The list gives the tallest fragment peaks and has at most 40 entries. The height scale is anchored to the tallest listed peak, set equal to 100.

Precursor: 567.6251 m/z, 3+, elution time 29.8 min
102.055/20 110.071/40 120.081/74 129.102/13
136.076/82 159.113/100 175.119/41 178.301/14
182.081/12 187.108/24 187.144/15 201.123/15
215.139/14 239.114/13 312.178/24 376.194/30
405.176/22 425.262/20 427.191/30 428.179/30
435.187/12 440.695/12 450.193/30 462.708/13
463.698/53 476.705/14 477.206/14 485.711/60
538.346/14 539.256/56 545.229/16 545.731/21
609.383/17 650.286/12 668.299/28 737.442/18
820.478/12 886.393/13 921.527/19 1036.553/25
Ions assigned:
| m/z | ion |
|---|---|
| 175.12 | y1 +R |
| 312.18 | y2 +H |
| 425.26 | y3 +L |
| 538.35 | y4 +I |
| 609.38 | y5 +A |
| 737.44 | y6 +Q |
| 187.11 | b2 +SV |
| 820.48 | y7-CH4SO |
| 921.53 | y8-CH4SO |
| 1036.55 | y9-CH4SO |
| 159.11 | a2 |
| 102.06 | immonium E |
| 110.07 | immonium H |
Sequence: SVEATLDTM(+15.99)QAILHR, probability 99%
Mods: oxidation on M9 | Formula: C71H121N21O25S | Calculated mass: 1699.8563 Da | Bond coverage: 7 of 14 | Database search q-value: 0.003 | Protein: Pyridoxal kinase (O3P69_014383, A0AAW0TE71) | Location: 245-259 | Protein's organism: Scylla paramamosain | Order taken from the database: S1-V2, E3-M9

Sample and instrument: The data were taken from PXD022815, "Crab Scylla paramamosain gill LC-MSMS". The sample originates from Scylla paramamosain. Peptides were produced with trypsin as the protease. Spectra were acquired by HCD fragmentation; the instrument was Orbitrap Fusion Lumos.